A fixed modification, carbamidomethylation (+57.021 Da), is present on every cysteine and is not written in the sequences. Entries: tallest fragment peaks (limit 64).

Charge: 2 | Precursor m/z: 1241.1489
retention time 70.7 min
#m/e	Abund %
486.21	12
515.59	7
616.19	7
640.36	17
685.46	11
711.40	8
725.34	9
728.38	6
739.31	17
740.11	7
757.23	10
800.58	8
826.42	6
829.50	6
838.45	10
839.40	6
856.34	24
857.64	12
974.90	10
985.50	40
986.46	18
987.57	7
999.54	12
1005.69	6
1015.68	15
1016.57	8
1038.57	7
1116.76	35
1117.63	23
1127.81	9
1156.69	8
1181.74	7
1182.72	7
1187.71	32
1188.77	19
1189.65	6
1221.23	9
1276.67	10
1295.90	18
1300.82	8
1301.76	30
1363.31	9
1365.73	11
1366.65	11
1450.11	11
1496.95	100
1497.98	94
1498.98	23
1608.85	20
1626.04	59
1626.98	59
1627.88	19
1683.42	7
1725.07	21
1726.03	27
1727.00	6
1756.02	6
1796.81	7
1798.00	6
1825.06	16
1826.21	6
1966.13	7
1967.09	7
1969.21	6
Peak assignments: b4 (486.21); y4 (515.59); b6-H2O (640.36); y6 (685.46); b7-H2O (739.31); b7-H2O M+1 (740.11); y7 (800.58); b8-H2O (838.45); b9 (985.50); b9 M+1 (986.46); y9 (1015.68); y9 M+1 (1016.57); y10 (1116.76); y10 M+1 (1117.63); b11 (1181.74); y11 (1187.71); y11 M+1 (1188.77); b12-H2O (1276.67); y12 (1300.82); b13 (1365.73); b13 M+1 (1366.65); y14 (1496.95); y14 M+1 (1497.98); y15 (1626.04); y15 M+1 (1626.98); y16 (1725.07); y16 M+1 (1726.03); b17 (1796.81); b17 M+1 (1798.00); b19 (1967.09)
Matches: {"EIQDGDVVEPVLATSQDGLNIIR": 0.99}
Mods: none | Error: +3.0 ppm | Share of listed intensity explained: 66% | Cleavages seen: 11 of 22 | Protein's organism: Cutibacterium granulosum | Measured neutral mass: 2480.283 Da | Order taken from the database: E1-D4, G5-V7, P10-V11, S15-Q16, G18-L19, N20-R23

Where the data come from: Material from Cutibacterium granulosum DSM 20700 was analysed. Proteolysis was carried out with trypsin. Which instrument and fragmentation? Orbitrap Fusion Lumos and CID. MS2 resolution: low (0.5 m/z tolerance).